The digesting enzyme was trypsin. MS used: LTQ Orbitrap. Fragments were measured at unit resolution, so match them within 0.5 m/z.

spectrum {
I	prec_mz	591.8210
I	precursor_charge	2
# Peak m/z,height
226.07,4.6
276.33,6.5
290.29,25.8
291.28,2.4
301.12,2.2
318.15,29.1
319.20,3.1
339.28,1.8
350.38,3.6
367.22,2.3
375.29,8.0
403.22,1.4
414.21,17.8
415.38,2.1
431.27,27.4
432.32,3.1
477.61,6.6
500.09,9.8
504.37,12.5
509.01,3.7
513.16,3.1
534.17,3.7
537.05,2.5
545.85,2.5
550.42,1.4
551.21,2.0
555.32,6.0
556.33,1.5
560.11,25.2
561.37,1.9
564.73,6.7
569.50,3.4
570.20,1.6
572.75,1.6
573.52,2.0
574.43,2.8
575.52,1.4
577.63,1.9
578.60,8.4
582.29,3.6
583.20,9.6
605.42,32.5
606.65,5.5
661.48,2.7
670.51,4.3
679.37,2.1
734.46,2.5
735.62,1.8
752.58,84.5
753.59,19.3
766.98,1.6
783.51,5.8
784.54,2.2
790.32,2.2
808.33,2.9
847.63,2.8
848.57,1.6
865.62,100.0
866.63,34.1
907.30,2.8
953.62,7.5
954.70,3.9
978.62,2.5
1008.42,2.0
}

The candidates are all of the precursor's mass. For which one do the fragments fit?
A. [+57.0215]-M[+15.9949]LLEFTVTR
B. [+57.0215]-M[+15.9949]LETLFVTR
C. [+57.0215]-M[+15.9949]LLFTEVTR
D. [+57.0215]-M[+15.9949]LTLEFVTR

(C)

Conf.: probable
Annotated peaks: 865.62 is y7+ | 752.58 is y6+ | 866.63 is y7+ 13C | 605.42 is y5+ | 318.15 is b2+ | 431.27 is b3+ | 290.29 is a2+ | 753.59 is y6+ 13C | 414.21 is b3-NH3+ | 504.37 is y4+ | 583.20 is precursor-H2O++ | 578.60 is b4+ | 375.29 is y3+ | 276.33 is y2+ | 432.32 is b3+ 13C | 808.33 is b6+ | 847.63 is y7-H2O+ | 661.48 is b5-H2O+ | 734.46 is y6-H2O+ | 978.62 is y8+ | 790.32 is b6-H2O+ | 679.37 is b5+ | 415.38 is b3-NH3+ 13C